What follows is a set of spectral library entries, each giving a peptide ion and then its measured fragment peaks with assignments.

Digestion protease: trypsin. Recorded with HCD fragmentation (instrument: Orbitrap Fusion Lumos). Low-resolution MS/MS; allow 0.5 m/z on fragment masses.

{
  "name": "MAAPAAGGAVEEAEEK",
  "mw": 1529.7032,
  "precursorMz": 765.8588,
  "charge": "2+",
  "peaks": [[169.1, 3083], [175.1, 1371, "a2+"], [186.2, 384], [203.1, 3057, "b2+"], [240.2, 2708], [257.2, 397, "b3-NH3+"], [258.2, 534, "y2-H2O+"], [274.2, 2037, "b3+"], [276.2, 955, "y2+"], [283.2, 478], [297.2, 584], [300.2, 543], [311.2, 603], [354.2, 398, "b4-NH3+"], [371.2, 668, "b4+"], [382.3, 372], [387.2, 793, "y3-H2O+"], [397.2, 376], [405.3, 835, "y3+"], [425.3, 629, "b5-NH3+"], [442.3, 687, "b5+"], [485.3, 353, "a6+"], [496.3, 606], [504.4, 1082], [505.3, 377], [513.3, 487, "b6+"], [586.2, 482], [614.4, 349], [620.5, 344], [625.4, 499], [629.5, 10000, "y13++"], [630.3, 1616], [633.4, 1121], [634.4, 393], [665.1, 1509, "y14++"], [685.4, 379], [743.4, 385], [754.4, 812], [762.4, 1115], [763.4, 558], [833.5, 1976, "y7+"], [834.5, 886, "y7+ isotope"], [853.5, 626], [904.5, 794, "y8+"], [905.5, 488, "y8+ isotope"], [961.5, 2094, "y9+"], [962.5, 990, "y9+ isotope"], [982.6, 546], [983.5, 374], [1018.5, 6602, "y10+"], [1019.5, 3547, "y10+ isotope"], [1020.5, 948], [1089.6, 6016, "y11+"], [1090.6, 3569, "y11+ isotope"], [1091.6, 1038], [1111.6, 413], [1160.6, 3528, "y12+"], [1161.6, 2355, "y12+ isotope"], [1162.5, 694], [1257.7, 4065, "y13+"], [1258.7, 2893, "y13+ isotope"], [1259.7, 1204], [1328.7, 378, "y14+"], [1329.7, 363, "y14+ isotope"]]
}
Confidence in the match: 99%

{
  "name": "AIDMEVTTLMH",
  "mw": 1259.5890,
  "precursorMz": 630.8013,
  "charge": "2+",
  "peaks": [[156.1, 2745, "y1+"], [157.1, 10000, "a2+"], [185.1, 3738, "b2+"], [199.2, 2238], [201.1, 1746], [215.1, 1221], [219.1, 2031], [227.1, 3191], [228.1, 1305], [229.1, 1512], [284.2, 4181], [285.1, 1627], [286.2, 1340], [287.2, 4481, "y2+"], [298.2, 1444], [300.2, 5106, "b3+"], [301.1, 1669], [341.3, 1351], [357.2, 1722], [371.2, 1235], [372.2, 1457], [376.1, 1568], [385.3, 2120], [400.2, 2370, "y3+"], [415.2, 1218], [430.1, 1486], [447.2, 1389], [475.1, 1251], [484.3, 1507], [501.2, 2502, "y4+"], [516.4, 1345], [526.2, 1819], [533.1, 1277], [560.3, 1236, "b5+"], [561.3, 1390], [585.5, 1557], [589.6, 1359], [602.3, 3470, "y5+"], [603.3, 1247, "y5+ isotope"], [612.3, 1695], [613.2, 3164], [614.3, 1486], [641.3, 1477, "b6-H2O+"], [645.3, 1307], [675.4, 1370], [701.4, 3821, "y6+"], [702.3, 1252, "y6+ isotope"], [744.4, 2621], [745.4, 1830], [748.5, 1982], [758.2, 1978], [760.5, 1228, "b7+"], [761.3, 1650], [762.4, 1218], [772.4, 2253], [830.5, 2794, "y7+"], [831.4, 1274, "y7+ isotope"], [857.4, 1433], [858.5, 1595], [875.4, 2628], [876.5, 1513], [961.5, 2144, "y8+"], [1076.6, 6243, "y9+"], [1077.5, 3521, "y9+ isotope"]]
}
Confidence in the match: 99%